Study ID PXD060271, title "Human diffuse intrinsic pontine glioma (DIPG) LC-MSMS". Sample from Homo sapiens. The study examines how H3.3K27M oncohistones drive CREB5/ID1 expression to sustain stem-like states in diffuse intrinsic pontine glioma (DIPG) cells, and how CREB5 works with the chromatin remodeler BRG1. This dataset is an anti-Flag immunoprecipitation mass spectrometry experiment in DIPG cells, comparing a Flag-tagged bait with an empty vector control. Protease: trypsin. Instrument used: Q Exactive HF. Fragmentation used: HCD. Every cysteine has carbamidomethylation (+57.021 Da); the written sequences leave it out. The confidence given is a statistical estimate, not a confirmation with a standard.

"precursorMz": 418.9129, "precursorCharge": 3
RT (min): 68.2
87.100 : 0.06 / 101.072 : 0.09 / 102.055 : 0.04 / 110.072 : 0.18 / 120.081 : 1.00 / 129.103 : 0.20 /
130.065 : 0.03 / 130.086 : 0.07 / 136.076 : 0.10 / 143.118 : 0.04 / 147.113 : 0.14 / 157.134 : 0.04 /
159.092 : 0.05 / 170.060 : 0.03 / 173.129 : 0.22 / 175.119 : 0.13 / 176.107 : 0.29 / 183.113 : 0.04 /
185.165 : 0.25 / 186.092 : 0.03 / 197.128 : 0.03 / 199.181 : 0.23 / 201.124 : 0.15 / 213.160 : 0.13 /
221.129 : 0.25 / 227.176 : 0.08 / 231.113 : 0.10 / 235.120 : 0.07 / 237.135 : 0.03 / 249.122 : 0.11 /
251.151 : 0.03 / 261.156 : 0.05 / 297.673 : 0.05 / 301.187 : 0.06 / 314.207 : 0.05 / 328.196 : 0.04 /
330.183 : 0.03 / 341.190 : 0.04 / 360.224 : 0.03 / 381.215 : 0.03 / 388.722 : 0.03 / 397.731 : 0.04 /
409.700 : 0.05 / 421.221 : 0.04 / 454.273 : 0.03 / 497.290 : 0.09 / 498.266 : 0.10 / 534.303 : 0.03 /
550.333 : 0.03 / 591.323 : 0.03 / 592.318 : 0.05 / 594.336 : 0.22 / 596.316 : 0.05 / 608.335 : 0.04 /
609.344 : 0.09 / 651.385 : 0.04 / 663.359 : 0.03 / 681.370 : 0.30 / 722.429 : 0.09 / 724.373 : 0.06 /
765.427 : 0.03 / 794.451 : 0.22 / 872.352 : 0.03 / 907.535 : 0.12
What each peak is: 120.081: imm F; 173.129: a2; 201.124: b2; 175.119: y1; 907.535: y7; 183.113: b2-H2O; 608.335: b5; 330.183: b3-H2O; 534.303: y4; 454.273: y7^2+
Best match: SLFFILM(ox)VLR (prob. 90%)
Modified residues: oxidation on M7 | Monoisotopic mass: 1253.7206 Da | Matched intensity: 28% | Backbone bonds with an ion: 5 of 9 | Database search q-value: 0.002 | Source protein: Putative vomeronasal receptor-like protein 4 (VN1R17P, Q8TDU5) | Neutral mass: 1253.717 Da | Order taken from the database: S1-L2, F4-I5, M7-L9